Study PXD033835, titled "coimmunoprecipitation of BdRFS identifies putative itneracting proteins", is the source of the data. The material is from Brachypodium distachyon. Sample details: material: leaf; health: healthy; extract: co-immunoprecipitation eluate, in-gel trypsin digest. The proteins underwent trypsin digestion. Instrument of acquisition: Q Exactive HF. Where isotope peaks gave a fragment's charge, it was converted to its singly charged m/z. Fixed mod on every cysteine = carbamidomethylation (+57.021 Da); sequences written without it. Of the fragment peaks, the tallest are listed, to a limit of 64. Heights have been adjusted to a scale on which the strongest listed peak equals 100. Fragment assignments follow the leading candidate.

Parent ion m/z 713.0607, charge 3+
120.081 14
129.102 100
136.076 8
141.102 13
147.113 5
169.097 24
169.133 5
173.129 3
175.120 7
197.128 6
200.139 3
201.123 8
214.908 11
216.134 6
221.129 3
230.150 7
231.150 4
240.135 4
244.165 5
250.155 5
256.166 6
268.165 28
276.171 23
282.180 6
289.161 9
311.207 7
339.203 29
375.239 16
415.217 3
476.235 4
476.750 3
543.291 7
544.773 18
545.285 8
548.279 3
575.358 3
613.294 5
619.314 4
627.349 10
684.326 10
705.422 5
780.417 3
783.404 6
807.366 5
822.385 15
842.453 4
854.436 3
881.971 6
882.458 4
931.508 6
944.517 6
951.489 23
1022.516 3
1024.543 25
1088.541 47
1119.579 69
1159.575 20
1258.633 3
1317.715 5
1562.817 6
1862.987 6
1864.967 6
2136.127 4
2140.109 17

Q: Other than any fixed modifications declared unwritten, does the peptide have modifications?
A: No modifications to list.

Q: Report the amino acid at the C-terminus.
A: Arginine (R)

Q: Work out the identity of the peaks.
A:
* 120.081 = immonium F
* 136.076 = immonium Y
* 175.120 = y1
* 240.135 = internal APA
* 268.165 = internal PAV
* 276.171 = b2
* 339.203 = internal APAV
* 375.239 = b3
* 415.217 = internal TVVD
* 575.358 = b5
* 613.294 = y5
* 684.326 = y6
* 783.404 = y7
* 854.436 = y8
* 881.971 = y17²⁺
* 931.508 = y18²⁺
* 951.489 = y9
* 1119.579 = y11
* 1562.817 = y15

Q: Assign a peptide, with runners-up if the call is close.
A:
1. FKVTVVDTKPAPAVATYSSR | 0.99

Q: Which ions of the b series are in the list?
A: b2, b3 and b5.

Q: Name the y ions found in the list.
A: y1, y5, y6, y7, y8, y9, y11, y15, y17 and y18.

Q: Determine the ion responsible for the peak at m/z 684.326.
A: Peak m/z 684.326 -> y6: the last 6 residues (ATYSSR), charge 1+.

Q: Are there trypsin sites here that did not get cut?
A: The peptide has 1, after K2.